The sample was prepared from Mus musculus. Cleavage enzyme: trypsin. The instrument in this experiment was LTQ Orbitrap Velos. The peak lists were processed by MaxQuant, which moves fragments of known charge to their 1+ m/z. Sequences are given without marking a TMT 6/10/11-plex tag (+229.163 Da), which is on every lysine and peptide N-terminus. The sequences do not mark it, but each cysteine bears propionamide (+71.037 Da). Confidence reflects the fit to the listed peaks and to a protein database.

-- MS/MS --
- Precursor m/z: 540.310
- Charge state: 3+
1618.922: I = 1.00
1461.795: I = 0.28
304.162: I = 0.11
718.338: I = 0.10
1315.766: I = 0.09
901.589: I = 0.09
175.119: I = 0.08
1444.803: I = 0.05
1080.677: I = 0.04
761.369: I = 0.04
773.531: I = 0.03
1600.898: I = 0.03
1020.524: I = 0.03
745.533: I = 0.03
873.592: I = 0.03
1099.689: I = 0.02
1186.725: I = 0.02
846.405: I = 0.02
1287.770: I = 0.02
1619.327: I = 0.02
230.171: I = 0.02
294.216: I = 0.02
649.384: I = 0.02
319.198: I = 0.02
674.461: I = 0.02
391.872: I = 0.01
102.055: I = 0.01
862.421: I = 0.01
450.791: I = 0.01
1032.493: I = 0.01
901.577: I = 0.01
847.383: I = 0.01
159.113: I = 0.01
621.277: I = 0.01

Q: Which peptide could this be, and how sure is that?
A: KSVQPTSEER - 0.99

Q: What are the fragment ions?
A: immonium E at 102.055 | y(1)+ at 175.119 | whole tag at 230.171 | b(1)++ at 294.216 | y(2)+ at 304.162 | b(8)-H2O++ at 649.384 | b(2)+ at 674.461 | y(6)+ at 718.338 | a(3)+ at 745.533 | b(3)+ at 773.531 | a(4)+ at 873.592 | b(4)+ at 901.589 | y(9)+ at 1032.493 | b(6)+ at 1099.689 | b(7)+ at 1186.725 | a(8)+ at 1287.770 | b(8)+ at 1315.766 | b(9)+ at 1444.803 | precursor+ at 1618.922

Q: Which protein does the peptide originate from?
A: Septin-9 (Septin9, Q80UG5), residues 324 to 333.

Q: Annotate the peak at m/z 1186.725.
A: What appears at m/z 1186.725 is b(7)+, namely the first 7 residues (KSVQPTS), charge 1+.

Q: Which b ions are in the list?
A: b1, b2, b3, b4, b6, b7, b8 and b9.

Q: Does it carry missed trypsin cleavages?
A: 1 in total, after K1.